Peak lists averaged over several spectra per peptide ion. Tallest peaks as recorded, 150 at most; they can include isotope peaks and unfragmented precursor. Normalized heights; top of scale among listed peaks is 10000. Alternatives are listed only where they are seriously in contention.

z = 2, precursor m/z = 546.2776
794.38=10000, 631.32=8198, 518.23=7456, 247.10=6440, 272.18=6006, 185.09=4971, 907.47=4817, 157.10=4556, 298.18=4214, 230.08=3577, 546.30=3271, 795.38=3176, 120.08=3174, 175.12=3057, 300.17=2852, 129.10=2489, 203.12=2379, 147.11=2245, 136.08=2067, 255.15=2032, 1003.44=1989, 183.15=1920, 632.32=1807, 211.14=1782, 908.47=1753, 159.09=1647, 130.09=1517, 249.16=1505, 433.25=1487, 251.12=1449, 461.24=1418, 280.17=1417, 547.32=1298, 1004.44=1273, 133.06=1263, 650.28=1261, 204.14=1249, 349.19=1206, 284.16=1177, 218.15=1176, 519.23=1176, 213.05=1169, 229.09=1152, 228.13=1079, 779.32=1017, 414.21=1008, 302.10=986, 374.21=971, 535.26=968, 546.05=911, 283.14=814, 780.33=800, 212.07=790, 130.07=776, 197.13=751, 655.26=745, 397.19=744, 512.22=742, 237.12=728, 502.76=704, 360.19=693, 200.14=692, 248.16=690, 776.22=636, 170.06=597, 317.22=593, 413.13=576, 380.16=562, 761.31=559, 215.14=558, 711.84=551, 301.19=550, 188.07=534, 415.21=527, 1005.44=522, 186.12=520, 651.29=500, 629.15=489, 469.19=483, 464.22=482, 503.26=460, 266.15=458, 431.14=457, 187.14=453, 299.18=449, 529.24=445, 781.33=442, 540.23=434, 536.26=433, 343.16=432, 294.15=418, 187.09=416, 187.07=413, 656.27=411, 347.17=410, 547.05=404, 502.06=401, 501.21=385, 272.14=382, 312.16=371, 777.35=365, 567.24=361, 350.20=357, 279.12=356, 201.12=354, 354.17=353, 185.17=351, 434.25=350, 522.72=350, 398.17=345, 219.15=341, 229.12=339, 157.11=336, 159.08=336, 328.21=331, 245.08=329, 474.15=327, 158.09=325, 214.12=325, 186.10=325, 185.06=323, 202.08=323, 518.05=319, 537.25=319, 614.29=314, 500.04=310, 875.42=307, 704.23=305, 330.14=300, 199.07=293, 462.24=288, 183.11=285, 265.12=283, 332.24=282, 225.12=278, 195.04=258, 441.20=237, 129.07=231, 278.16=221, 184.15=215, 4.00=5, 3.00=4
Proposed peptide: SPLYIGNGDR
Probability correct: 99%
PTMs: none
Chemical formula: C47H74N14O16
Explained intensity: 41%
Bonds covered: 7 of 9
Fragment matches:
136.08  immonium Y
157.10  a2
157.11  y1-H2O
158.09  y1-NH3
175.12  y1
185.09  b2
186.10  b2 iso1
229.09  GNG internal
272.14  y2-H2O
280.17  b3-H2O
298.18  b3
299.18  b3 iso1
330.14  y3-NH3
347.17  y3
374.21  PLY internal
433.25  a4
434.25  a4 iso1
461.24  b4
462.24  b4 iso1
501.21  y5-NH3
502.76  y9++
503.26  y9++ iso1
518.23  y5
519.23  y5 iso1
614.29  y6-NH3
631.32  y6
632.32  y6 iso1
777.35  y7-NH3
794.38  y7
795.38  y7 iso1
907.47  y8
908.47  y8 iso1

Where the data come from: Taxon: Escherichia coli. Fragmentation was carried out by HCD.